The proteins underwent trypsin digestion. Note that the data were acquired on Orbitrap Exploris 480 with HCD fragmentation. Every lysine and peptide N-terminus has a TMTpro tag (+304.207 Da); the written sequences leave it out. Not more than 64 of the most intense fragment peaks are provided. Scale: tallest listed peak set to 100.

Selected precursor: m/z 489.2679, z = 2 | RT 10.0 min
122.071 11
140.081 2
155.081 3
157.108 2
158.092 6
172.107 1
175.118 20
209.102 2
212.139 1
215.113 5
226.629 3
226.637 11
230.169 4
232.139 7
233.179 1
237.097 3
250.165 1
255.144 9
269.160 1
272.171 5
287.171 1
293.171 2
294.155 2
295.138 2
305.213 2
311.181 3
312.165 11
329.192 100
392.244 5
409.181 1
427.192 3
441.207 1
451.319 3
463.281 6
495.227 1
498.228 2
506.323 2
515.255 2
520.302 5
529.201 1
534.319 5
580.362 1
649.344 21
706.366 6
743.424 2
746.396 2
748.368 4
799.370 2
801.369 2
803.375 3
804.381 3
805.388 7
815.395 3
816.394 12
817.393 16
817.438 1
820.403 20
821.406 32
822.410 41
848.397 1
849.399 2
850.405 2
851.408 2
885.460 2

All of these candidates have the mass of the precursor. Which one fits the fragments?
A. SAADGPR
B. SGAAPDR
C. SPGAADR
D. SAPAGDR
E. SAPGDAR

Candidate A, SAADGPR.

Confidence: very high, 99%
Ions assigned: 329.192: y3 | 649.344: b4 | 175.118: y1 | 312.165: y3-NH3 | 255.144: y2-NH3 | 706.366: b5 | 463.281: b2 | 158.092: y1-NH3 | 534.319: b3 | 392.244: b1 | 272.171: y2 | 155.081: int(GP) | 427.192: y4-NH3 | 311.181: y3-H2O | 498.228: y5-NH3 | 305.213: tag ion | 515.255: y5 | 506.323: a3 | 157.108: y1-H2O